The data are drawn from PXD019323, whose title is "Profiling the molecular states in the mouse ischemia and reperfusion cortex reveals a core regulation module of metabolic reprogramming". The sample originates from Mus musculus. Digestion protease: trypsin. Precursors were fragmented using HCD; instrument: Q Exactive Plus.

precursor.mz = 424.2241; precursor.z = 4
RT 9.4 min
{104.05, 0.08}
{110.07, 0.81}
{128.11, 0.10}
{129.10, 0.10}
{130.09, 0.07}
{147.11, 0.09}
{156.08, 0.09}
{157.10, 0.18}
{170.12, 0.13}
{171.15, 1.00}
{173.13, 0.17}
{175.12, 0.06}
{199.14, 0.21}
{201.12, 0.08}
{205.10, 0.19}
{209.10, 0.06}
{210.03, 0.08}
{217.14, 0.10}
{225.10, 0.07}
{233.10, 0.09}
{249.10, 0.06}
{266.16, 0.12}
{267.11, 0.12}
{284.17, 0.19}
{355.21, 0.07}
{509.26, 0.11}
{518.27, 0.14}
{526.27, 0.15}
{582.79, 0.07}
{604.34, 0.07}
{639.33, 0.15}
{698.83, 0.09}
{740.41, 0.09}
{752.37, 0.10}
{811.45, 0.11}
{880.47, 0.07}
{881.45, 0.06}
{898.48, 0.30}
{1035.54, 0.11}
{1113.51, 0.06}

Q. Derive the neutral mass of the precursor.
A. Subtract 1.00728 from the m/z and multiply the result by 4: 1692.867 Da.

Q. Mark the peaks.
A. 147.11: y1 | 284.17: y2 | 355.21: y3 | 526.27: y5 | 740.41: y6 | 811.45: y7 | 898.48: y8 | 1035.54: y9 | 518.27: y9^2 | 582.79: y10^2 | 698.83: y12^2 | 199.14: b2 | 129.10: y1-H2O | 130.09: y1-NH3 | 266.16: y2-H2O | 880.47: y8-H2O | 881.45: y8-NH3 | 509.26: y9-H2O^2 | 171.15: a2 | 173.13: internal VT-CO | 201.12: internal VT | 205.10: internal TM-CO | 209.10: internal AH | 225.10: internal HS | 233.10: internal TM | 249.10: internal EH-H2O | 267.11: internal EH | 104.05: immonium M | 110.07: immonium H

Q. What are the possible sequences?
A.
1. VVVTMEHSAK(hib)GNAHK (confidence 90%)

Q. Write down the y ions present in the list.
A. y1, y2, y3, y5, y6, y7, y8, y9, y10 and y12.

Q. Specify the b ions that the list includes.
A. b2.

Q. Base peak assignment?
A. m/z 171.15 is labelled a2, which refers to the first 2 residues (VV), charge 1+, minus CO.